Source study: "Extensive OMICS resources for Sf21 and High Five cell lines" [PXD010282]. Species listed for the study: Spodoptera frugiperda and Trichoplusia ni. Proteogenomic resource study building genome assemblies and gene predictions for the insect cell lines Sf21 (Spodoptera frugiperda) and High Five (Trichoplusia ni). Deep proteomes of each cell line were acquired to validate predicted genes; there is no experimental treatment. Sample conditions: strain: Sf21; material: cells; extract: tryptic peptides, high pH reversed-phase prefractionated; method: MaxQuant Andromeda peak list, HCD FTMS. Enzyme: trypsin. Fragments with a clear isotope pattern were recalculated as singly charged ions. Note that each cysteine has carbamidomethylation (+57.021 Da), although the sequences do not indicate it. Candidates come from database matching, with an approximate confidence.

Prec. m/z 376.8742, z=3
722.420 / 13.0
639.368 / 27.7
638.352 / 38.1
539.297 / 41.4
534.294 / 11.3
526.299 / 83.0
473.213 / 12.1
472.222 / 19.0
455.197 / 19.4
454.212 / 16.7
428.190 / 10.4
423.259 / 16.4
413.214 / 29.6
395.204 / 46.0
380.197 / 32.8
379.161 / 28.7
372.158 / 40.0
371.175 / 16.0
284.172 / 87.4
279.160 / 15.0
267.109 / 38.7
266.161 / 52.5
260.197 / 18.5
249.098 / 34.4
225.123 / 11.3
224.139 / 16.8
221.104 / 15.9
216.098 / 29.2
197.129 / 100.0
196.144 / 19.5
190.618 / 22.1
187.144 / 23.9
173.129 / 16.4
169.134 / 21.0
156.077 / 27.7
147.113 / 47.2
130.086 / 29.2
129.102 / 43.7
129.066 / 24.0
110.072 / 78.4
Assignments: y1 at 147.113, y2 at 284.172, y3 at 413.214, y4 at 526.299, y1-18 at 129.102, y1-17 at 130.086, y2-18 at 266.161, y3-18 at 395.204, y6-18 at 722.420, b2-18 at 224.139, b2-17 at 225.123, b3-18 at 371.175, b3-17 at 372.158, b4-18 at 472.222, b4-17 at 473.213, internal EH-18 at 249.098, internal EH at 267.109, H immonium at 110.072
Top hit: QIM[+15.9949]TIIEHK, probability 0.99
Modifications: oxidation on M3
Explained intensity: 55%
Backbone bonds with an ion: 4 of 8
Observed mass: 1127.601 Da
Order not shown by the fragments: Q1-I5